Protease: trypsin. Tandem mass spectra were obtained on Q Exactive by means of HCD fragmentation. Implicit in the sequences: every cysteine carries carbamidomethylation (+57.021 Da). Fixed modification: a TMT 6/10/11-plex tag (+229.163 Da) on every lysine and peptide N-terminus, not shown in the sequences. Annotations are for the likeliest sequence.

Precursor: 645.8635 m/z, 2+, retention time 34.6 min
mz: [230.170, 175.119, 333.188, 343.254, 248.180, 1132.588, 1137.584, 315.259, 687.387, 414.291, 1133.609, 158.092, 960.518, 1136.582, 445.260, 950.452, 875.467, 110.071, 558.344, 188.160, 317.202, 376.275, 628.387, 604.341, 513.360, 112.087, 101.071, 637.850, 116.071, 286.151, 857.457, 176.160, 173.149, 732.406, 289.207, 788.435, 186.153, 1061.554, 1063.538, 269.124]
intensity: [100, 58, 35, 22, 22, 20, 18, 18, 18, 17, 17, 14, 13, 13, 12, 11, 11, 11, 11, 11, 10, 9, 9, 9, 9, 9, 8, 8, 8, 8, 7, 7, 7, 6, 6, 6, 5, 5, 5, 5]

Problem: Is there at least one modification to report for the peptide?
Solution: The answer is no.

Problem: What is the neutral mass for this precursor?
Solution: It is 1289.712 Da, since (m/z − 1.00728) × 2 gives that value.

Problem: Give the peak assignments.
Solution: y1 = 175.119 | y5 = 604.341 | b1 = 317.202 | b2 = 445.260 | b3 = 558.344 | b4 = 687.387 | b5 = 788.435 | b6 = 875.467 | y1-17 = 158.092 | y2-17 = 286.151 | b6-18 = 857.457 | a1 = 289.207 | imm Q = 101.071 | imm R-17 = 112.087 | cleaved tag = 230.170

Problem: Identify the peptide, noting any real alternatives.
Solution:
- SQLETSLQR	99%

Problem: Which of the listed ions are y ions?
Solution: y1 and y5.

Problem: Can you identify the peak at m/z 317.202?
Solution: The signal at m/z 317.202 is annotated b1: the first residue (S), charge 1+.